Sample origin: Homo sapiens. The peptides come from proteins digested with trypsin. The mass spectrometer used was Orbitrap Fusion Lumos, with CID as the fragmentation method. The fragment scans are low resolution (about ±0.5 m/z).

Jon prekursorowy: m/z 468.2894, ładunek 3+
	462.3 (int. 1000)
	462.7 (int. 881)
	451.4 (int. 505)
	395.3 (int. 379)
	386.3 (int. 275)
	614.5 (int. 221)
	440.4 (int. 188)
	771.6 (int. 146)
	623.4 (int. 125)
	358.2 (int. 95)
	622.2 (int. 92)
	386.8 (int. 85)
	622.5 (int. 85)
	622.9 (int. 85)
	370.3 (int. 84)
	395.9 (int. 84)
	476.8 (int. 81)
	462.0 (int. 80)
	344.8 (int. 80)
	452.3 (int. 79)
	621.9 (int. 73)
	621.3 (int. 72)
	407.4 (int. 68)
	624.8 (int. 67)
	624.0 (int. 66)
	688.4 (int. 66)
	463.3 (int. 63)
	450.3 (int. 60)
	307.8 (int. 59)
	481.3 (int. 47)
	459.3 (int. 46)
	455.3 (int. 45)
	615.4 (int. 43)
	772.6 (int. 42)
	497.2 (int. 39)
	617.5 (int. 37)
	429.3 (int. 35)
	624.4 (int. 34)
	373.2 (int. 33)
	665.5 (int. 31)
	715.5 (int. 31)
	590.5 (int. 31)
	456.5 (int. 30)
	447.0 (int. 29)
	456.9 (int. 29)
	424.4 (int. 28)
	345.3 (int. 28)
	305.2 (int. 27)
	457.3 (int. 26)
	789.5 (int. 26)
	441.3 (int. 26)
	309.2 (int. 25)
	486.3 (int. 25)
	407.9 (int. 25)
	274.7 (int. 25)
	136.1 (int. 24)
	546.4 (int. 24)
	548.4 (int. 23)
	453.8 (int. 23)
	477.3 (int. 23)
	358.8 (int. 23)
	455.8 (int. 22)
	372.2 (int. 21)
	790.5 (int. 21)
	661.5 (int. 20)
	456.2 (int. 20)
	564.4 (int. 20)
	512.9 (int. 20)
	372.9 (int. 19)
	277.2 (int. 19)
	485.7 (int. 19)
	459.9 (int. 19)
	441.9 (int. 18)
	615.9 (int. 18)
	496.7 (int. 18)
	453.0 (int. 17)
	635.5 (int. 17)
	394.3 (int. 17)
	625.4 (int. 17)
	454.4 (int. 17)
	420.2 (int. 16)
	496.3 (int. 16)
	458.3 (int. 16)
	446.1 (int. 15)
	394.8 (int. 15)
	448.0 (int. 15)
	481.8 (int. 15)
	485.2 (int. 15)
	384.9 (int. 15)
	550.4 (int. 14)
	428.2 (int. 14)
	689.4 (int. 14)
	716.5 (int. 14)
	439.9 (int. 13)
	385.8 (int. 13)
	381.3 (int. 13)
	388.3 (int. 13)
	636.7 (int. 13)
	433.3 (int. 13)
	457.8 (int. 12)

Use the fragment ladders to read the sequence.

Precursor at m/z 468.2894 and 3+, hence neutral mass 1401.846 Da.

For the y series, read from the C-terminus and start from water plus a proton (19.018):
y1 451.4: +432.4 = K(+304.21)
y2 614.5: +163.1 = Y
y3 715.5: +101.0 = T
From the last y ion up to MH+: 687.4 = an unread stretch

In the b series, reading runs from the N-terminus and begins at a proton (1.007):
b ion 546.4: +545.4 = perhaps L/I + Q, after taking off the terminal +304.21 (order unknown)
b ion 617.5: +71.1 = A
b ion 688.4: +70.9 = A
b ion 789.5: +101.1 = T
Last b ion to whole peptide (MH+, less water): 595.3 = perhaps K(+304.21) + Y (order unknown)

Reading, N- to C-terminus: {545.4}AATYK[TMTpro] (unresolved stretches are given as masses).

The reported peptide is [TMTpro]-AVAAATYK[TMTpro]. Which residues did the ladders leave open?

- [TMTpro]-AVA: calculated 545.350, observed 545.4
Total: 1401.848 Da calculated, 1401.846 Da from the precursor.

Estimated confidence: probable, 90%
Peak assignments: 462.3 = precursor-H2O+++ | 451.4 = y1 | 395.3 = b6++ | 386.3 = b6-H2O++ | 614.5 = y2 | 358.2 = y3++ | 476.8 = b7++ | 452.3 = y1 iso1 | 688.4 = b5 | 615.4 = y2 iso1 | 617.5 = b4 | 429.3 = y5++ | 715.5 = y3 | 789.5 = b6 | 136.1 = imm(Y) | 546.4 = b3 | 689.4 = b5 iso1 | 716.5 = y3 iso1